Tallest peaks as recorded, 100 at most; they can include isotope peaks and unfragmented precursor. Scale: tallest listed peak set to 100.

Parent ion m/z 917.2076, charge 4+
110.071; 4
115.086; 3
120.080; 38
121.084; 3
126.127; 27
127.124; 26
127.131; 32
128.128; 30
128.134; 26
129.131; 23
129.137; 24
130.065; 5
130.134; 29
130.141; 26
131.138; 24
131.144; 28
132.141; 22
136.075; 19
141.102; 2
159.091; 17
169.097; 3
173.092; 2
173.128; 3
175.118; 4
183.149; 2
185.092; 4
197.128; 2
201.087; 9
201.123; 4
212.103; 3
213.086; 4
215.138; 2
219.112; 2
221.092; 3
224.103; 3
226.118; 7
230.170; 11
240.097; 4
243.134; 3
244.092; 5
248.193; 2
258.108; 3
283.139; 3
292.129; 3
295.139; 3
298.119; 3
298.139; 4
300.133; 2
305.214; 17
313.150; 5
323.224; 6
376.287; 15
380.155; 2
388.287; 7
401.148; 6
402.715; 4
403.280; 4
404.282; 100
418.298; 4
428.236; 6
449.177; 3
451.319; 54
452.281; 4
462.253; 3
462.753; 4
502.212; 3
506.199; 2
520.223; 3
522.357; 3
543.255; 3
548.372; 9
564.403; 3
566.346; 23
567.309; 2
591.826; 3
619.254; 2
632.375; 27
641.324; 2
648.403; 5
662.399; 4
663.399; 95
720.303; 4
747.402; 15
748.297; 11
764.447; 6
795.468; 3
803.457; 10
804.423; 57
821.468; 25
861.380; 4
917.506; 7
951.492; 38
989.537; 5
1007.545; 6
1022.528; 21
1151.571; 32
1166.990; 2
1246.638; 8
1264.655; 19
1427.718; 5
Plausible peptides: {"[TMTpro]-VPMN[Deamidated]GFAELYGSNGPQSFTVEQWGTPDK[TMTpro]": "near certain, 99%"}
Formula: C153[13C]14H247N35[15N]4O51S | Calculated mass: 3664.8005 Da | Mass error: +0.2 ppm | Share of listed intensity explained: 85% | Cleavages seen: 15 of 27 | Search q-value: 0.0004 | Protein's organism: Mus musculus | Observed mass: 3664.801 Da | Order not fixed by the main ion series: P2-M3, G11-Q22
Ion assignments: 404.282 -> b1, 663.399 -> y3, 804.423 -> b5, 451.319 -> y1, 951.492 -> b6, 120.080 -> imm. F, 1151.571 -> b8, 127.131 -> tag reporter, 128.128 -> tag reporter, 130.134 -> tag reporter, 131.144 -> tag reporter, 632.375 -> b3, 126.127 -> tag reporter, 130.141 -> tag reporter, 127.124 -> tag reporter, 128.134 -> tag reporter, 821.468 -> y5, 129.137 -> tag reporter, 131.138 -> tag reporter, 566.346 -> y2, 129.131 -> tag reporter, 132.141 -> tag reporter, 1022.528 -> b7, 1264.655 -> b9, 136.075 -> imm. Y, 159.091 -> imm. W, 305.214 -> tag ion, 747.402 -> b4, 376.287 -> a1, 803.457 -> y5-H2O, 201.087 -> int AE, 1246.638 -> b9-H2O, 226.118 -> int PQ, 1007.545 -> y6, 401.148 -> int PMN[Deamidated]G, 764.447 -> y4, 989.537 -> y6-H2O, 1427.718 -> b10, 313.150 -> int PQS, 213.086 -> int PD, 240.097 -> int EQ-H2O, 201.123 -> int TV, 185.092 -> int PD-CO, 121.084 -> imm. F 13C, 543.255 -> int VEQW, 283.139 -> int GPQ, 258.108 -> int EQ, 243.134 -> int EL, 221.092 -> int YG, 295.139 -> int PQS-H2O, 173.128 -> int TV-CO, 219.112 -> int FA, 619.254 -> int PMN[Deamidated]GFA, 215.138 -> int EL-CO, 173.092 -> int AE-CO

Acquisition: The origin of the sample is Mus musculus. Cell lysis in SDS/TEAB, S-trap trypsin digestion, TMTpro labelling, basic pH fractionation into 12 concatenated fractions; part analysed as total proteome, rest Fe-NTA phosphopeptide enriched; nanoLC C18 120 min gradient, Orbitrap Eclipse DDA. Sample conditions: material: chondrocytes; extract: total protein (unenriched); fraction: 04. Peptides were produced with trypsin as the protease.